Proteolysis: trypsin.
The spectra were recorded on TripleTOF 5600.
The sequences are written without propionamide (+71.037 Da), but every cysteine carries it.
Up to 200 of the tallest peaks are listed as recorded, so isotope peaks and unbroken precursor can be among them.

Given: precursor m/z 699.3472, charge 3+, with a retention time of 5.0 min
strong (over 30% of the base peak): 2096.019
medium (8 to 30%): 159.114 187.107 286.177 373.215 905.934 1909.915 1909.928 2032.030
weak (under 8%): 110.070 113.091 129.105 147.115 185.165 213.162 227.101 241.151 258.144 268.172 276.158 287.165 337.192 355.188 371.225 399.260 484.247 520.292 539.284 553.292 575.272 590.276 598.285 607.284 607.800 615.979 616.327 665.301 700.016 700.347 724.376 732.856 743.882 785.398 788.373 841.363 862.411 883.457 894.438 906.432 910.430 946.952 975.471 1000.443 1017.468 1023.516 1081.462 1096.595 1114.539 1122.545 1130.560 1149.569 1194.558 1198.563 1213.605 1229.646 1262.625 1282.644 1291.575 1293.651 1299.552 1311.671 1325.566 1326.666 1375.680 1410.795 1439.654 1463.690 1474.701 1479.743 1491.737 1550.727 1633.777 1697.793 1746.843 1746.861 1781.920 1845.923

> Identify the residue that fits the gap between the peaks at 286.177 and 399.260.
Gap 113.083: leucine or isoleucine (L/I), residue mass 113.084.

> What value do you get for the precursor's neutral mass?
Applying (m/z − 1.00728) × 3 yields 2095.020 Da.

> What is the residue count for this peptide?
19 residues long.

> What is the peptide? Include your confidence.
SVVLM[+15.9949]SHLGRPDGNPM[+15.9949]PEK
Estimated confidence: almost certain, 99%

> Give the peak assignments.
147.115 [y1 +K] | 276.158 [y2 +E] | 373.215 [y3 +P] | 788.373 [y7] | 1000.443 [y9 +PD] | 607.284 [y11++ +GR] | 1326.666 [y12 +L] | 1463.690 [y13 +H] | 1550.727 [y14 +S] | 1697.793 [y15 +M[+15.9949]] | 905.934 [y16++ +L] | 1909.928 [y17 +V] | 187.107 [b2 +SV] | 286.177 [b3 +V] | 399.260 [b4 +L] | 883.457 [b8] | 1096.595 [b10 +GR] | 1479.743 [b14] | 862.411 [b16++ +PM[+15.9949]] | 975.471 [b18++ +PE] | 258.144 [y2-H2O] | 1149.569 [y11-CH4SO] | 598.285 [y11-H2O++] | 1633.777 [y15-CH4SO] | 1746.861 [y16-CH4SO] | 1845.923 [y17-CH4SO] | 946.952 [y17-NH3++] | 159.114 [a2] | 2096.019 [prec] | 110.070 [Imm-H] | 906.432 [y16++ isotope]

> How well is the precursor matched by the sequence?
Using the theoretical m/z of 699.3470, one obtains an error of +0.3 ppm.

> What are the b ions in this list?
b2, b3, b4, b8, b10, b14, b16 and b18.